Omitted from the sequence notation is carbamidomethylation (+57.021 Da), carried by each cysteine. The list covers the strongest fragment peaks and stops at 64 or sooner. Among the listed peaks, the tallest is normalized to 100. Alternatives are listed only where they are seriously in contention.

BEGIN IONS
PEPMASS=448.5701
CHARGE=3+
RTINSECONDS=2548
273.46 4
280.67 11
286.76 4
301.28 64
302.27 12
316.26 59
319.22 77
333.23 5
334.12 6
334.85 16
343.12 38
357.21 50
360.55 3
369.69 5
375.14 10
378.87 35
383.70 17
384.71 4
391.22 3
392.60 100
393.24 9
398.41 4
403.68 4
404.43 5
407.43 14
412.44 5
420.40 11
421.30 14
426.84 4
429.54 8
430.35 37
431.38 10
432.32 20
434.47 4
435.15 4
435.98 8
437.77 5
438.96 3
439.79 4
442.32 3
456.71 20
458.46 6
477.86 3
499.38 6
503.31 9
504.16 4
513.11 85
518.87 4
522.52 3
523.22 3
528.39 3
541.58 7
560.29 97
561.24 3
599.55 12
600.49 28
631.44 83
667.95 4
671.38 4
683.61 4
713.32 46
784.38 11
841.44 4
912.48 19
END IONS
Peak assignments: 319.22 y3 +GDK, 432.32 y4 +L, 503.31 y5 +A, 560.29 y6 +G, 280.67 y6++, 631.44 y7 +A, 316.26 y7++, 713.32 b6, 357.21 b6++, 784.38 b7 +A, 392.60 b7++, 841.44 b8 +G, 421.30 b8++, 912.48 b9 +A, 456.71 b9++, 513.11 b10++ +L, 599.55 b12++ +GD, 383.70 b7-H2O++, 561.24 y6 isotope
Best candidate: THVDFLAGALGDK
Conf.: high, 99%
Other possibilities: none in contention
PTMs: none; Formula: C60H94N16O19; Error: +0.3 ppm; Intensity explained: 63%; Cleavages seen: 6 of 12; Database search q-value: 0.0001; Order not fixed by the main ion series: T1-L6, G11-D12

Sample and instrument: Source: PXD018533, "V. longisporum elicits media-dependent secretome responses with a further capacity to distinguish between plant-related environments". Source species: Verticillium longisporum. Supernatant proteins precipitated with TCA/acetone, separated by 12% SDS-PAGE, lanes cut into ten slices, in-gel trypsin digestion; C18 PepMap nano-LC with LTQ Velos Pro MS/MS; Proteome Discoverer Sequest/Mascot search, spectral counting. Recorded for this sample: strain: Vl43; material: culture supernatant (exoproteome); medium: simulated xylem medium; time: 4 days in test medium after 4 days pre-culture. Cleavage enzyme: trypsin. Peptides were fragmented with CID and the spectra were recorded on LTQ Orbitrap Velos. The fragment scans are low resolution (about ±0.5 m/z).